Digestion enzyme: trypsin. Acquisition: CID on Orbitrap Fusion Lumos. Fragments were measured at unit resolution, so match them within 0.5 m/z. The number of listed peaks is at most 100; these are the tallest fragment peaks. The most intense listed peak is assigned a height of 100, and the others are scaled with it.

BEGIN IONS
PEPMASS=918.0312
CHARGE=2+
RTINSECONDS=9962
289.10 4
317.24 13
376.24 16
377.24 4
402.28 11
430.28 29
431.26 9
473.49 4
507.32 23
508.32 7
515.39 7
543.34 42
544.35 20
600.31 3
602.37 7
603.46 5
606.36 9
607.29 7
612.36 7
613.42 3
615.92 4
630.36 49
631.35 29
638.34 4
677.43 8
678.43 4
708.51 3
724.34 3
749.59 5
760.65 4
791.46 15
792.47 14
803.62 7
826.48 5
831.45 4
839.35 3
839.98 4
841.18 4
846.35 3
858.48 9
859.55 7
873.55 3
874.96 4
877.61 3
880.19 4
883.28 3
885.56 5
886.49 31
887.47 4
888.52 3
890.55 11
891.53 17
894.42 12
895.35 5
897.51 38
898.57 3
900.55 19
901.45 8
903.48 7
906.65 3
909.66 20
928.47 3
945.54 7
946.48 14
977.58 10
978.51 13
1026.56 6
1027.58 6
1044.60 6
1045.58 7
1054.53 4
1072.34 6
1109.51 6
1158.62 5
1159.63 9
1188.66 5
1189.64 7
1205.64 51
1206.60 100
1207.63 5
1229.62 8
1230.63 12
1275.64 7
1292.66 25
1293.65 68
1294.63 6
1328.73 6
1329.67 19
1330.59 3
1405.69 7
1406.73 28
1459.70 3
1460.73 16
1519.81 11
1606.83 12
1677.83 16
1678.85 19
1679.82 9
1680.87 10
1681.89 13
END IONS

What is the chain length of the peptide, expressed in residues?
A total of 13 residues.

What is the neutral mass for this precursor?
1834.048 Da, which is the difference m/z − 1.00728 multiplied by 2.

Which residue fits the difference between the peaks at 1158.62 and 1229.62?
The gap comes to 71.00. The residue that fits is alanine (A), residue mass 71.04.

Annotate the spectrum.
376.24,y1
507.32,y2
606.36,y3
677.43,y4
791.46,y5
890.55,y6
977.58,y7
1205.64,y9
1292.66,y10
1405.69,y11
317.24,b1
430.28,b2
543.34,b3
630.36,b4
858.48,b6
945.54,b7
1044.60,b8
1158.62,b9
1229.62,b10
1328.73,b11
1459.70,b12
873.55,y6-17
1188.66,y9-17
1275.64,y10-17
612.36,b4-18
1026.56,b8-18
289.10,a1
402.28,a2
515.39,a3
602.37,a4
377.24,y1 iso1
431.26,b2 iso1
508.32,y2 iso1
544.35,b3 iso1
613.42,b4-18 iso1
678.43,y4 iso1

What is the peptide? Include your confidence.
1) (tmt)-SLLSPMSVNAVMK(tmt) (secure, 99%)

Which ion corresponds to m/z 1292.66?
You are looking at y10 at m/z 1292.66, which corresponds to the last 10 residues (SPMSVNAVMK), charge 1+.

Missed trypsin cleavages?
There are none.